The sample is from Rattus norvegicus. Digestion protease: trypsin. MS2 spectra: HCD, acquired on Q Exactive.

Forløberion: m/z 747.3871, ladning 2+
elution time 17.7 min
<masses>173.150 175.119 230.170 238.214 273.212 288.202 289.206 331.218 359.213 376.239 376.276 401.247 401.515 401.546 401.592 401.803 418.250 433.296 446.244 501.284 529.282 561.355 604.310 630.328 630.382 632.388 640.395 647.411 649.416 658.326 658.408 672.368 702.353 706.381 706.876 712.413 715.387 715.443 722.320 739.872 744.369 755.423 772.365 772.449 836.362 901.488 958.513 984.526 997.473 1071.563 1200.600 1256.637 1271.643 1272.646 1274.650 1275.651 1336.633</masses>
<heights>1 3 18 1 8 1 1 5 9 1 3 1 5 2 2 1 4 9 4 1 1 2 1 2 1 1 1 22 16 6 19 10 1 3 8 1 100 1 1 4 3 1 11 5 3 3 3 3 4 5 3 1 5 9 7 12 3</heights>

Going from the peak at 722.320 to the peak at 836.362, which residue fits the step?
Gap of 114.042 observed, consistent with residue mass 114.043 for asparagine (N).

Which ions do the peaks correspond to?
376.276 y(1) +K(tmt), 433.296 y(2) +G, 561.355 y(3) +Q, 658.408 y(4) +P, 772.449 y(5) +N, 901.488 y(6) +E, 359.213 b(1) +(tmt)-E, 446.244 b(2) +S, 722.320 b(4) +M(ox)E, 836.362 b(5) +N, 640.395 y(4)-H2O, 755.423 y(5)-NH3, 984.526 y(7)-CH4SO, 1071.563 y(8)-CH4SO, 529.282 b(3)-CH4SO, 658.326 b(4)-CH4SO, 772.365 b(5)-CH4SO, 997.473 b(7)-CH4SO, 331.218 a(1), 418.250 a(2), 715.387 p-CH4SO++, 230.170 intact tag

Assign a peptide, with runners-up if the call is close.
{"(tmt)-ESM(ox)ENPQGK(tmt)": "confident, 99%"}

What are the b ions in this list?
b1, b2, b4 and b5.

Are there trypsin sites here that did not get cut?
No.